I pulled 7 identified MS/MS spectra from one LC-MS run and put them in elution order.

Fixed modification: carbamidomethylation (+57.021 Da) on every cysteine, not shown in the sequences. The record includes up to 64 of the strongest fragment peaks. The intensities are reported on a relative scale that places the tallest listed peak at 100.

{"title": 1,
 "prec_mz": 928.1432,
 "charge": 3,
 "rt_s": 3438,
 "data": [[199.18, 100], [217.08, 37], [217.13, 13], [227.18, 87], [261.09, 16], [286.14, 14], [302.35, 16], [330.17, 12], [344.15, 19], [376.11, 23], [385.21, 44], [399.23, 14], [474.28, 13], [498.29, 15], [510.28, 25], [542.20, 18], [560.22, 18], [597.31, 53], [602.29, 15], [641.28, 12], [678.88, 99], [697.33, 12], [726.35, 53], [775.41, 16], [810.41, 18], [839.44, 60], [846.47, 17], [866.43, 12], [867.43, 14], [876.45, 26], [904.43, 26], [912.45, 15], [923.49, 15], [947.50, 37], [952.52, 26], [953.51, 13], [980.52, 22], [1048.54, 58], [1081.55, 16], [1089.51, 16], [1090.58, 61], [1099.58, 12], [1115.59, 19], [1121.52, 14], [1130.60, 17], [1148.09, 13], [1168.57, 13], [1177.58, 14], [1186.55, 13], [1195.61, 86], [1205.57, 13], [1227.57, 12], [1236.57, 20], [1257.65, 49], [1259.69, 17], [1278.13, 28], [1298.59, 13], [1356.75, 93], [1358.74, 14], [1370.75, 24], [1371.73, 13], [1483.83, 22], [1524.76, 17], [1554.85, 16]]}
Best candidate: LLMEDPYIDHALIGTFILESPTHR picked at isotope +1 (almost certain, 99%)
Modified residues: none
Assignments: 510.28 (y4+); 597.31 (y5+); 726.35 (y6+); 839.44 (y7+); 952.52 (y8+); 1099.58 (y9+); 1257.65 (y11+); 1370.75 (y12+); 1483.83 (y13+); 1554.85 (y14+); 846.47 (y15++); 1090.58 (y19++); 1148.09 (y20++); 1278.13 (y22++); 227.18 (b2+); 602.29 (b5+); 1227.57 (b10+); 1298.59 (b11+); 1524.76 (b13+); 199.18 (a2+); 217.08 (internal ES); 261.09 (internal ME); 286.14 (internal SPT); 330.17 (internal LES); 376.11 (internal MED); 697.33 (internal PYIDHA)

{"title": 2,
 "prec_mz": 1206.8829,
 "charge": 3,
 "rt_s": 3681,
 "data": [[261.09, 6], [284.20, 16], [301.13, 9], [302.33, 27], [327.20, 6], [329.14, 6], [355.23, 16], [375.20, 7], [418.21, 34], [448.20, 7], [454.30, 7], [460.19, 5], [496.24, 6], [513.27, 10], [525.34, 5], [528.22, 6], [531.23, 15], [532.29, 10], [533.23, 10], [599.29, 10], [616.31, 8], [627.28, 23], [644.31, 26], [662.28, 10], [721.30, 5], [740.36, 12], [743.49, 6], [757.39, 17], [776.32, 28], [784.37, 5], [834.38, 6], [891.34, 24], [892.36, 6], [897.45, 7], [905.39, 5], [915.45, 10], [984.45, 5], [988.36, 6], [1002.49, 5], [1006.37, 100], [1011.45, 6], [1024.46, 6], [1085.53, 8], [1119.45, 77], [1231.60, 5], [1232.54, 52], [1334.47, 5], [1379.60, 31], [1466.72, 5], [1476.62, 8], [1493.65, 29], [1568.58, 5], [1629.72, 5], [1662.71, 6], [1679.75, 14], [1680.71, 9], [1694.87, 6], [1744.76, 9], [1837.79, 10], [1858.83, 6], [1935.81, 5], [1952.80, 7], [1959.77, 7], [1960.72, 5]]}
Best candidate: IAMDNVLGTSTYSGAALDGTWNFLIDDNEDGDAR picked at isotope +1 (almost certain, 99%)
Modified residues: none
Assignments: 418.21 (y4+); 533.23 (y5+); 662.28 (y6+); 776.32 (y7+); 891.34 (y8+); 1006.37 (y9+); 1119.45 (y10+); 1232.54 (y11+); 1379.60 (y12+); 1493.65 (y13+); 1679.75 (y14+); 1837.79 (y16+); 1952.80 (y17+); 644.31 (b6+); 757.39 (b7+); 915.45 (b9+); 1002.49 (b10+); 988.36 (y9-H2O+); 1476.62 (y13-NH3+); 1662.71 (y14-NH3+); 1935.81 (y17-NH3+); 1024.46 (y18-H2O++); 528.22 (b5-NH3+); 627.28 (b6-NH3+); 740.36 (b7-NH3+); 897.45 (b9-H2O+); 1085.53 (b11-H2O+); 616.31 (a6+); 301.13 (internal WN); 327.20 (internal NVL); 329.14 (internal DNV); 375.20 (internal NFL); 448.20 (internal WNF); 460.19 (internal MDNV)

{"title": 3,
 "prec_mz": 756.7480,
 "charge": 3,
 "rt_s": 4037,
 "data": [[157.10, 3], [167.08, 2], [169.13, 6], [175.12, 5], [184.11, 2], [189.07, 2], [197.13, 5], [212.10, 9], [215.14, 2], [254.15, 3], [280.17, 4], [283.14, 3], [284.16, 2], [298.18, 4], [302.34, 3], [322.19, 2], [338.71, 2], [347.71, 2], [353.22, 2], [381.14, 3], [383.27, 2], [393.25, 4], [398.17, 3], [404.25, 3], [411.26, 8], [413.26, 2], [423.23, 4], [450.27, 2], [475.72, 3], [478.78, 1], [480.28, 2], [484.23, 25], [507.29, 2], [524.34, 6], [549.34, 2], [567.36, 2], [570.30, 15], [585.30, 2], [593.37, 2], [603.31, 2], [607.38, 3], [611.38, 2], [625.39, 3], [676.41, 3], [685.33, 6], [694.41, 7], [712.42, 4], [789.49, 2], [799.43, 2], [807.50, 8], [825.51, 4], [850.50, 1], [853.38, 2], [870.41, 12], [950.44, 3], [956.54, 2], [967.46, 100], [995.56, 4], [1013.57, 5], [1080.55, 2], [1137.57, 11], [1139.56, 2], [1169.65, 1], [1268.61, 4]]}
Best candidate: GVPVTIITSLM[+15.9949]GIPNADFTFR picked at isotope +3 (highly likely, 90%)
Modified residues: oxidation on M11
Assignments: 175.12 (y1+); 322.19 (y2+); 423.23 (y3+); 570.30 (y4+); 685.33 (y5+); 870.41 (y7+); 967.46 (y8+); 484.23 (y8++); 1080.55 (y9+); 1137.57 (y10+); 157.10 (b2+); 254.15 (b3+); 353.22 (b4+); 853.38 (y7-NH3+); 950.44 (y8-NH3+); 475.72 (y8-NH3++); 549.34 (b6-H2O+); 850.50 (b9-H2O+); 169.13 (internal VP-CO); 184.11 (internal PN-CO); 197.13 (internal VP); 212.10 (internal PN); 215.14 (internal TI); 280.17 (internal PVT-H2O); 283.14 (internal PNA); 298.18 (internal PVT); 398.17 (internal PNAD); 411.26 (internal PVTI); 524.34 (internal PVTII); 625.39 (internal PVTIIT)

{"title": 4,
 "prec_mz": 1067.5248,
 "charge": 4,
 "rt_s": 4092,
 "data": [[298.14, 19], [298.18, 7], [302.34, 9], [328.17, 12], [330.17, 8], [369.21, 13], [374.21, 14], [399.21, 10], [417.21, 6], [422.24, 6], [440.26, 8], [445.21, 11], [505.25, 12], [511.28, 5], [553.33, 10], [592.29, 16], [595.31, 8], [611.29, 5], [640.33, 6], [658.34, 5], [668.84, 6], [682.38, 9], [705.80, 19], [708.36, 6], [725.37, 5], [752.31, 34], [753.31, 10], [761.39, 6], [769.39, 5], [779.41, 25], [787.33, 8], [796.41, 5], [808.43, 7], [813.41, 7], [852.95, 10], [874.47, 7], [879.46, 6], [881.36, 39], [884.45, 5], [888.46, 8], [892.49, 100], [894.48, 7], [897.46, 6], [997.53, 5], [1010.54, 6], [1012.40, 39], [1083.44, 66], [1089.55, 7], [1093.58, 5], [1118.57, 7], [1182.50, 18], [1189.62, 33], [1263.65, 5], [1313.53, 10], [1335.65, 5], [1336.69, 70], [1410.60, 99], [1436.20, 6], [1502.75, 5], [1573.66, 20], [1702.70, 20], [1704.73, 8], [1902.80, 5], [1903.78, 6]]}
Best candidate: TVADALHAIPEAFP[+15.9949]SLAALESQLTVEYPMVAMECSMQAR picked at isotope +3 (almost certain, 99%)
Modified residues: oxidation on P14
Assignments: 374.21 (y3+); 505.25 (y4+); 592.29 (y5+); 752.31 (y6+); 881.36 (y7+); 1012.40 (y8+); 1083.44 (y9+); 1182.50 (y10+); 1313.53 (y11+); 1410.60 (y12+); 705.80 (y12++); 1573.66 (y13+); 787.33 (y13++); 1702.70 (y14+); 1902.80 (y16+); 708.36 (b7+); 779.41 (b8+); 892.49 (b9+); 1118.57 (b11+); 1189.62 (b12+); 595.31 (b12++); 1336.69 (b13+); 668.84 (b13++); 725.37 (b14++); 761.39 (b8-H2O+); 874.47 (b9-H2O+); 298.14 (internal PEA); 328.17 (internal PMV); 330.17 (internal LES); 399.21 (internal PMVA); 445.21 (internal PEAF)

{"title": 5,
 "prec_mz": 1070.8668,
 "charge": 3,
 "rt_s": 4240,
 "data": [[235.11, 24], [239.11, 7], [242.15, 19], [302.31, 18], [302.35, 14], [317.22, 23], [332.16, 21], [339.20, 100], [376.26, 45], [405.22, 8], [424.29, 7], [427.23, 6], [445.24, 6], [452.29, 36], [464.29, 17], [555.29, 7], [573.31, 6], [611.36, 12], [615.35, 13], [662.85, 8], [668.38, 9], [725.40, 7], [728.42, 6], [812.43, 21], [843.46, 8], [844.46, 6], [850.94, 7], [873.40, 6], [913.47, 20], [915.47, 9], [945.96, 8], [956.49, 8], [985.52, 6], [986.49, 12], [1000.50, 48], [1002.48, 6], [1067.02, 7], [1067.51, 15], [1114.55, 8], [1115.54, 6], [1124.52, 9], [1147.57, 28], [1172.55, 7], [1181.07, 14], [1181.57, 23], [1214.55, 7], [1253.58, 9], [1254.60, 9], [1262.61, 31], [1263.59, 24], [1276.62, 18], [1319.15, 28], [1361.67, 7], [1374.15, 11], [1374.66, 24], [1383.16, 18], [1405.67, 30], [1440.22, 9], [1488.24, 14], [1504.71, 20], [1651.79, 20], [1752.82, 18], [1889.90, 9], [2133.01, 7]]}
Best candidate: SFPIQLYLDAATHTFVEEFSTSNFFGIK picked at isotope +1 (almost certain, 99%)
Modified residues: none
Assignments: 317.22 (y3+); 464.29 (y4+); 611.36 (y5+); 725.40 (y6+); 812.43 (y7+); 913.47 (y8+); 1000.50 (y9+); 1147.57 (y10+); 1276.62 (y11+); 1405.67 (y12+); 1504.71 (y13+); 1651.79 (y14+); 1752.82 (y15+); 1889.90 (y16+); 2133.01 (y19+); 1067.02 (y19++); 1124.52 (y20++); 1181.07 (y21++); 1262.61 (y22++); 1319.15 (y23++); 1383.16 (y24++); 1488.24 (y26++); 235.11 (b2+); 332.16 (b3+); 445.24 (b4+); 573.31 (b5+); 1115.54 (y20-H2O++); 1172.55 (y21-NH3++); 1253.58 (y22-H2O++); 1374.15 (y24-H2O++); 1374.66 (y24-NH3++); 427.23 (b4-H2O+); 555.29 (b5-H2O+); 668.38 (b6-H2O+); 239.11 (internal TH); 242.15 (internal IQ); 339.20 (internal PIQ); 452.29 (internal PIQL); 615.35 (internal PIQLY); 1067.51 (y19++ isotope); 1181.57 (y21++ isotope)

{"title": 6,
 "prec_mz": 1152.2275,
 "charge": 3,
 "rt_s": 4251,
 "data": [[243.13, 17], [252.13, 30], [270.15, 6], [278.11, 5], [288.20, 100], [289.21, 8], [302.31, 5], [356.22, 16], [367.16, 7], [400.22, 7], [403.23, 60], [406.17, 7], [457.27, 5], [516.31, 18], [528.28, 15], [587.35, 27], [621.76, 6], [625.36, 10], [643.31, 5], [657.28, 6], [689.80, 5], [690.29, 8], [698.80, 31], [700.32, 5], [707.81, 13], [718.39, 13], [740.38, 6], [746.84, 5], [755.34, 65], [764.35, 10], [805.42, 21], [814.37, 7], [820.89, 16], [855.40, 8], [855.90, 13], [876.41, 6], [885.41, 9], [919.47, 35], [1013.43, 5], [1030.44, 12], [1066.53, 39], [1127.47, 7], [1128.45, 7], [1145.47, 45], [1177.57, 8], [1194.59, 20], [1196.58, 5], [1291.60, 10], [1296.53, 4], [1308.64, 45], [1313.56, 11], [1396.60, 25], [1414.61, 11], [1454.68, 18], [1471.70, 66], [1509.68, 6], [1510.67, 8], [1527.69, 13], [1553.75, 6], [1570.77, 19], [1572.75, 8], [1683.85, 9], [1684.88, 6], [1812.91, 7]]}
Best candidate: ITGQQN[+0.9840]GNSEDPATLIELVYNQFNSMAIDLR picked at isotope +2 (highly likely, 90%)
Modified residues: deamidation on N6
Assignments: 288.20 (y2+); 403.23 (y3+); 516.31 (y4+); 587.35 (y5+); 718.39 (y6+); 805.42 (y7+); 919.47 (y8+); 1066.53 (y9+); 1194.59 (y10+); 1308.64 (y11+); 1471.70 (y12+); 1570.77 (y13+); 1683.85 (y14+); 1812.91 (y15+); 400.22 (b4+); 528.28 (b5+); 643.31 (b6+); 700.32 (b7+); 814.37 (b8+); 1030.44 (b10+); 1145.47 (b11+); 1313.56 (b13+); 1414.61 (b14+); 1527.69 (b15+); 1177.57 (y10-NH3+); 1291.60 (y11-NH3+); 1454.68 (y12-NH3+); 1553.75 (y13-NH3+); 1013.43 (b10-NH3+); 1128.45 (b11-NH3+); 1296.53 (b13-NH3+); 1396.60 (b14-H2O+); 1509.68 (b15-H2O+); 1510.67 (b15-NH3+); 243.13 (internal IE); 252.13 (internal PAT-H2O); 270.15 (internal PAT); 278.11 (internal YN); 356.22 (internal LIE); 406.17 (internal YNQ); 457.27 (internal TLIE); 625.36 (internal PATLIE)

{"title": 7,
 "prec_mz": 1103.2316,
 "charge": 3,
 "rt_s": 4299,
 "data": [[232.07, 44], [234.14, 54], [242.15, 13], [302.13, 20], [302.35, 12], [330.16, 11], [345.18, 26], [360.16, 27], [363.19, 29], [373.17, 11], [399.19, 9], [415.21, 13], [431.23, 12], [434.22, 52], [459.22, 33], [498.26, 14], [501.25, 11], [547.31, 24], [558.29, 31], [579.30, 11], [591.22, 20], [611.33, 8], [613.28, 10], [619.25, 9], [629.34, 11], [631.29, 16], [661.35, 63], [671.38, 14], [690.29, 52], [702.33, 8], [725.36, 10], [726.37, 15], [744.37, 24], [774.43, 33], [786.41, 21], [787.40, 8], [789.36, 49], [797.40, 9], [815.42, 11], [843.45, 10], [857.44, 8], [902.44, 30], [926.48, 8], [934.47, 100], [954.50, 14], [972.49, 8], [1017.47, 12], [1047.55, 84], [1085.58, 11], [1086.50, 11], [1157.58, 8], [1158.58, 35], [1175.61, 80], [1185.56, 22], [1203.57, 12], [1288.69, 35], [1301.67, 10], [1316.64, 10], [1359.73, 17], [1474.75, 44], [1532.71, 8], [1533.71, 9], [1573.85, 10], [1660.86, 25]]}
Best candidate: ACPDFVVLDSVITDISVDAIQLCINLAESK picked at isotope +2 (almost certain, 99%)
Modified residues: only the fixed ones
Assignments: 234.14 (y2+); 363.19 (y3+); 434.22 (y4+); 547.31 (y5+); 661.35 (y6+); 774.43 (y7+); 934.47 (y8+); 1047.55 (y9+); 1175.61 (y10+); 1288.69 (y11+); 1359.73 (y12+); 1474.75 (y13+); 1660.86 (y15+); 232.07 (b2+); 591.22 (b5+); 690.29 (b6+); 789.36 (b7+); 902.44 (b8+); 1017.47 (b9+); 1203.57 (b11+); 1316.64 (b12+); 1532.71 (b14+); 345.18 (y3-H2O+); 459.22 (y8-NH3++); 1157.58 (y10-H2O+); 1158.58 (y10-NH3+); 579.30 (y10-H2O++); 1086.50 (b10-H2O+); 1185.56 (b11-H2O+); 242.15 (internal IQ); 302.13 (internal DSV); 330.16 (internal ITD); 360.16 (internal PDF); 373.17 (internal SVDA); 415.21 (internal VLDS); 501.25 (internal LCIN); 558.29 (internal PDFVV); 671.38 (internal PDFVVL); 1533.71 (b14+ isotope)

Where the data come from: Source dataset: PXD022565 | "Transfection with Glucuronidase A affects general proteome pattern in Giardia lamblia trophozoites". Sample organism: Giardia duodenalis assemblage B. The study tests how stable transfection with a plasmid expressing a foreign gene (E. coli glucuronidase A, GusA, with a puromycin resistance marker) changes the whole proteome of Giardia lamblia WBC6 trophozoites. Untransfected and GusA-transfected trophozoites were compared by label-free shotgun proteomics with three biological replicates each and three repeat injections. Proteolysis was carried out with trypsin. Spectra were recorded on Q Exactive HF using HCD fragmentation.